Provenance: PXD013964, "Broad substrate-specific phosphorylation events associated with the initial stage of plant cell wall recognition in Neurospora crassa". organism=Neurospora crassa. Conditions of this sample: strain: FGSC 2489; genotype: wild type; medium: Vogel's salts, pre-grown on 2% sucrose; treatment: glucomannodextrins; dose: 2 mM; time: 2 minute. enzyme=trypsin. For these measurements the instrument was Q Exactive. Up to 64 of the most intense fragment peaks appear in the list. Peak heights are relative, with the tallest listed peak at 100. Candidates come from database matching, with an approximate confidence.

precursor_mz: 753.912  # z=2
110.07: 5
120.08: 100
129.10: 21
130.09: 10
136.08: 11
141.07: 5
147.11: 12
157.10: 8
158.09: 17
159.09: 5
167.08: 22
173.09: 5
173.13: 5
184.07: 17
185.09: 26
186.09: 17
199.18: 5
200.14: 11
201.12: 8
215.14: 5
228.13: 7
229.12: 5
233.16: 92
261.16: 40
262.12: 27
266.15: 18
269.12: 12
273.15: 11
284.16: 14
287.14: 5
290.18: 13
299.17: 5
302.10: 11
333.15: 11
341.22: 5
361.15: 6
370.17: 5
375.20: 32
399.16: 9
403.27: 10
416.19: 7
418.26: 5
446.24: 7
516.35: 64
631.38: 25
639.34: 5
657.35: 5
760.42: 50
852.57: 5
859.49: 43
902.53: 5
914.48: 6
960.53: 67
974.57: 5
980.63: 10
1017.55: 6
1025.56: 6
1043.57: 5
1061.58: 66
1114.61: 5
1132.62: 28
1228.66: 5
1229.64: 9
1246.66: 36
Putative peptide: LFNATTVEDLITR[Methyl] (0.85)
Modifications: methylation on R13 | Formula: C67H111N17O22 | Theoretical neutral mass: 1505.8090 Da | Intensity explained: 72% | Bond coverage: 9 of 12 | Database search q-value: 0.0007 | Species: Neurospora crassa | Precursor neutral mass: 1505.809 Da
Assignments: 120.08 = immonium F; 158.09 = internal-NA-28; 173.09 = internal-AT; 173.13 = internal-TV-28; 186.09 = internal-NA; 201.12 = internal-TV; 215.14 = internal-IT; 229.12 = internal-VE; 233.16 = a2; 261.16 = b2; 262.12 = internal-FN; 269.12 = internal-NAT-18; 273.15 = y2-17; 287.14 = internal-NAT; 290.18 = y2; 333.15 = internal-FNA; 375.20 = b3; 446.24 = b4; 516.35 = y4; 631.38 = y5; 760.42 = y6; 859.49 = y7; 960.53 = y8; 1043.57 = y9-18; 1061.58 = y9; 1114.61 = y10-18; 1132.62 = y10; 1228.66 = y11-18; 1229.64 = y11-17; 1246.66 = y11